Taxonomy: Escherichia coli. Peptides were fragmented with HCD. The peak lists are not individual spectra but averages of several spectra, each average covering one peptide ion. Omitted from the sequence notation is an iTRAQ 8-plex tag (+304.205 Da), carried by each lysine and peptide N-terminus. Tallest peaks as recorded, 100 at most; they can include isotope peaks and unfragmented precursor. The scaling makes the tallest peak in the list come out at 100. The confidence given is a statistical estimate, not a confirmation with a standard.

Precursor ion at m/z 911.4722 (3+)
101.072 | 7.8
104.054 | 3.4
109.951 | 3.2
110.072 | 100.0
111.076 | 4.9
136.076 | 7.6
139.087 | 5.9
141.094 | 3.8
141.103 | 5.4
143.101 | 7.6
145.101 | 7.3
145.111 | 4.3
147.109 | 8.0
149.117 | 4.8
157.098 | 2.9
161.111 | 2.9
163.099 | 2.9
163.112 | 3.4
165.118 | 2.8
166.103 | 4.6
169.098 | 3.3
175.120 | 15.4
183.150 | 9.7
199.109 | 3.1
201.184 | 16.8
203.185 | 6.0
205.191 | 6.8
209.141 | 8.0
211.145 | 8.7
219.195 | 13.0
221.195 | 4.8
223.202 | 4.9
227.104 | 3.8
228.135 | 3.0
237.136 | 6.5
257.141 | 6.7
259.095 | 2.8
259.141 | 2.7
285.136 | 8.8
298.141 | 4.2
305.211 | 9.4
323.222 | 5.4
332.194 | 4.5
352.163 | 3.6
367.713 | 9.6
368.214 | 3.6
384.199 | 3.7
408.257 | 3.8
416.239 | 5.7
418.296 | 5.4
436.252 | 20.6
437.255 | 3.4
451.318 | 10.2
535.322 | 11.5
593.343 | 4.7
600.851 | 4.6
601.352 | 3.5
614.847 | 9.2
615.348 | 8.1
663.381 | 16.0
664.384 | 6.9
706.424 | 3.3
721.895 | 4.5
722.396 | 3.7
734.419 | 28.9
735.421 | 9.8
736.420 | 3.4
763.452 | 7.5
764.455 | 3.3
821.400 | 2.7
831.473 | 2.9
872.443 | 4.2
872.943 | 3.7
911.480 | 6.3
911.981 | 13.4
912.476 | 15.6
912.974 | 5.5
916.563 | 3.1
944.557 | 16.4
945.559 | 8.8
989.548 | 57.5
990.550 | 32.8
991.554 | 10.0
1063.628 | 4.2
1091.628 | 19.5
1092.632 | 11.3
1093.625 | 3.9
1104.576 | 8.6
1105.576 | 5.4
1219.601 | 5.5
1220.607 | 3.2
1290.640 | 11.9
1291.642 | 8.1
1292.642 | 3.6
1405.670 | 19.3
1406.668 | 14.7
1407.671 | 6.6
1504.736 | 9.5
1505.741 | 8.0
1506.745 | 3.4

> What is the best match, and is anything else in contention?
MVQAPIFHVN[Deamidated]ADDPEAVAFVTR (very strong, 99%)

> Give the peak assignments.
- imm(Q), 101.07
- imm(M), 104.05
- imm(H), 110.07
- imm(H) M+1, 111.08
- AP-CO internal, 141.10
- AP internal, 169.10
- y1, 175.12
- PI-CO internal, 183.15
- PE-CO internal, 199.11
- HV-CO internal, 209.14
- PI internal, 211.15
- PE internal, 227.10
- VQ internal, 228.14
- HV internal, 237.14
- FH-CO internal, 257.14
- y2-NH3, 259.14
- FH internal, 285.14
- PEA internal, 298.14
- whole tag, 305.21
- HVN[Deamidated] internal, 352.16
- FHV internal, 384.20
- a1, 408.26
- b1, 436.25
- b1 M+1, 437.26
- b2, 535.32
- y5, 593.34
- b8++, 614.85
- b8++ M+1, 615.35
- b3, 663.38
- b3 M+1, 664.38
- a4, 706.42
- b10++, 721.90
- b10++ M+1, 722.40
- b4, 734.42
- b4 M+1, 735.42
- b4 M+2, 736.42
- y7, 763.45
- y7 M+1, 764.46
- y15++, 821.40
- b5, 831.47
- b13++, 872.44
- b13++ M+1, 872.94
- precursor+++, 911.48
- a6, 916.56
- b6, 944.56
- b6 M+1, 945.56
- y9, 989.55
- y9 M+1, 990.55
- y9 M+2, 991.55
- a7, 1063.63
- b7, 1091.63
- b7 M+1, 1092.63
- b7 M+2, 1093.63
- y10, 1104.58
- y10 M+1, 1105.58
- y11, 1219.60
- y11 M+1, 1220.61
- y12, 1290.64
- y12 M+1, 1291.64
- y12 M+2, 1292.64
- y13, 1405.67
- y13 M+1, 1406.67
- y13 M+2, 1407.67
- y14, 1504.74
- y14 M+1, 1505.74
- y14 M+2, 1506.75

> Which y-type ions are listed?
y1, y5, y7, y9, y10, y11, y12, y13, y14 and y15.